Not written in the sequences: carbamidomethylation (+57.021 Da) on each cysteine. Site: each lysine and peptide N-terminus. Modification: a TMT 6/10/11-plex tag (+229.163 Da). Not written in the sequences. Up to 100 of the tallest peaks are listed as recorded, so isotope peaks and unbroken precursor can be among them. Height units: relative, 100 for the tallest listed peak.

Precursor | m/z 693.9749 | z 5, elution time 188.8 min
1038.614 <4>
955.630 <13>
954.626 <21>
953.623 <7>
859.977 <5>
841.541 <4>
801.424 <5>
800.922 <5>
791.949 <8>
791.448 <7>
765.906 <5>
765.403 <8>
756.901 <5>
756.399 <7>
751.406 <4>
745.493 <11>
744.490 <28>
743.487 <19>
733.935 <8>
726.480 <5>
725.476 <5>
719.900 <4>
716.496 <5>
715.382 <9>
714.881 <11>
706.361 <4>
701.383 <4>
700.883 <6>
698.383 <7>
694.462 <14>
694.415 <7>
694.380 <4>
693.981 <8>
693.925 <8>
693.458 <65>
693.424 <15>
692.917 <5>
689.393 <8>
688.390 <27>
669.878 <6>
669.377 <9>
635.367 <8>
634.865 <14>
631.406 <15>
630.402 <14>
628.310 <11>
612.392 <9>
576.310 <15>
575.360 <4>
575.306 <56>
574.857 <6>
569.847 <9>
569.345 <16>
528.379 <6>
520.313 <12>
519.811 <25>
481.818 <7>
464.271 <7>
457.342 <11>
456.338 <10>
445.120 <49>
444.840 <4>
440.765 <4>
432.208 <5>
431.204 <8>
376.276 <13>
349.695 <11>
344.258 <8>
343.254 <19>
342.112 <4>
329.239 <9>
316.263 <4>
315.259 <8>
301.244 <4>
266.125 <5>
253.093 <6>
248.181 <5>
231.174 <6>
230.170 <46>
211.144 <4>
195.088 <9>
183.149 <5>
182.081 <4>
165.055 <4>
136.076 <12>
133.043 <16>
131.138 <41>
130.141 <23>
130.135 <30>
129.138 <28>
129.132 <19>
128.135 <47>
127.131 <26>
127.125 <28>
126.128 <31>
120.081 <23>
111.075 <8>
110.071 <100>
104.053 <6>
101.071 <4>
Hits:
- LVRPEVDVMCTAFHDNEETFLKK 0.99
Mass error: -0.7 ppm; Cleavages seen: 12 of 22; Protein: Albumin (ALB, P02768); Position in protein: 139-161; Species: Homo sapiens; Measured neutral mass: 3464.838 Da; Order not shown by the fragments: V2-D7, N16-E17, E18-K22
Peak assignments:
m/z 110.071: Imm-H
m/z 128.135: reporter
m/z 230.170: tag ion
m/z 131.138: reporter
m/z 126.128: reporter
m/z 130.135: reporter
m/z 127.125: reporter
m/z 129.138: reporter
m/z 127.131: reporter
m/z 519.811: b7++
m/z 120.081: Imm-F
m/z 130.141: reporter
m/z 129.132: reporter
m/z 343.254: b1
m/z 569.345: b8++
m/z 133.043: Imm-C(cam)
m/z 634.865: b9++
m/z 376.276: y1
m/z 520.313: b7++ iso1
m/z 714.881: b10++
m/z 569.847: b8++ iso1
m/z 715.382: b10++ iso1
m/z 612.392: y6++
m/z 344.258: b1 iso1
m/z 791.949: y9++ iso1
m/z 635.367: b9++ iso1
m/z 315.259: a1
m/z 765.403: b11++
m/z 111.075: Imm-H iso1
m/z 733.935: y8++
m/z 791.448: y9++
m/z 756.399: b11-H2O++
m/z 104.053: Imm-M
m/z 231.174: tag ion iso1
m/z 800.922: b12++
m/z 801.424: b12++ iso1
m/z 859.977: y10++
m/z 756.901: b11-H2O++ iso1
m/z 765.906: b11++ iso1
m/z 1038.614: b7
m/z 706.361: b10-NH3++
m/z 316.263: a1 iso1

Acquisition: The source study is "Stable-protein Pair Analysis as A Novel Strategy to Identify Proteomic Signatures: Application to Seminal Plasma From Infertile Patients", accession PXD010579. Sample: Homo sapiens. Sample details: material: seminal plasma. The peptides result from digestion with trypsin. Spectra were recorded on LTQ Orbitrap Velos using HCD fragmentation.